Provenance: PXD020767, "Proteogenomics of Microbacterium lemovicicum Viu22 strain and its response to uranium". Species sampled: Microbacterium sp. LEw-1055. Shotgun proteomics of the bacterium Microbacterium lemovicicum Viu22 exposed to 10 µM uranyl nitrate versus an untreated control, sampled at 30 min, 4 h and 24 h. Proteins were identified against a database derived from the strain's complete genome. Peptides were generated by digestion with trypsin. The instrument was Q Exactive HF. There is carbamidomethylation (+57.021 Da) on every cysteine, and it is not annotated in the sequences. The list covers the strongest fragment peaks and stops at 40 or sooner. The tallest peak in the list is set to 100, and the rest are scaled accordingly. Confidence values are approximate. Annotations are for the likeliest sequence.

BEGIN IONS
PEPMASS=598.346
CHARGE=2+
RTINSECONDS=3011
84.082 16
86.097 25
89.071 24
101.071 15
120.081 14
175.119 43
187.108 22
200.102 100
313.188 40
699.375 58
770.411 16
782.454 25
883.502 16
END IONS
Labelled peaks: 175.12 -> y1; 699.38 -> y7; 770.41 -> y8; 883.50 -> y9; 200.10 -> b2; 313.19 -> b3; 86.10 -> immonium L/I; 101.07 -> immonium Q
Best match: AQLLAPEAGVAR
Certainty: 0.90
Modifications: none | Molecular formula: C52H90N16O16 | Precursor neutral mass: 1194.677 Da